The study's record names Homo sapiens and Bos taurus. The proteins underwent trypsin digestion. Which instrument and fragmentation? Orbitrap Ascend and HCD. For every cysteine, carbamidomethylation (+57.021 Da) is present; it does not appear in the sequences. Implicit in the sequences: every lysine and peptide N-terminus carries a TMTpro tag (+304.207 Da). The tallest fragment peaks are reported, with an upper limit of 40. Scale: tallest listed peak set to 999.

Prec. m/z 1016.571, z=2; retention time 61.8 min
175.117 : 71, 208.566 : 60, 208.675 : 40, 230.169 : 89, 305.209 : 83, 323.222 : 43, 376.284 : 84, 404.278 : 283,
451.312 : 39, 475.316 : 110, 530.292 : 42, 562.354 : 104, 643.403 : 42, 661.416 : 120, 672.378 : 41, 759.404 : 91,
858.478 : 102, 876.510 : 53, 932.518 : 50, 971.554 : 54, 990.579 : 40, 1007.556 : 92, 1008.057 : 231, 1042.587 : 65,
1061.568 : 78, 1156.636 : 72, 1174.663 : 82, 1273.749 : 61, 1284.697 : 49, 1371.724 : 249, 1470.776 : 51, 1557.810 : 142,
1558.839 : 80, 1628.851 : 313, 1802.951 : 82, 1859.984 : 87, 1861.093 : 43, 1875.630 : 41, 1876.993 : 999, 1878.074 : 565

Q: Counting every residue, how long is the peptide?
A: Length: 18 residues.

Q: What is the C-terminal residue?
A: R (arginine).

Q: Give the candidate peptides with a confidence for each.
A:
1. VASVSQNAIVSAAGNIAR | 0.99

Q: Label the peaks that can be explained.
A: 175.117 y1, 530.292 y5, 672.378 y7, 759.404 y8, 858.478 y9, 971.554 y10, 1042.587 y11, 1156.636 y12, 1284.697 y13, 1371.724 y14, 1470.776 y15, 1557.810 y16, 1628.851 y17, 404.278 b1, 475.316 b2, 562.354 b3, 661.416 b4, 876.510 b6, 1061.568 b8, 1174.663 b9, 1273.749 b10, 643.403 b4-H2O, 376.284 a1, 1007.556 precursor-H2O++, 1008.057 precursor-NH3++, 305.209 whole tag

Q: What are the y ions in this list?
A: y1, y5, y7, y8, y9, y10, y11, y12, y13, y14, y15, y16 and y17.

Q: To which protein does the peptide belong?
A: Nuclear pore complex protein Nup155 (NUP155, O75694, Homo sapiens), residues 315 to 332.

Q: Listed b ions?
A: b1, b2, b3, b4, b6, b8, b9 and b10.

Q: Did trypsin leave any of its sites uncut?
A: None present.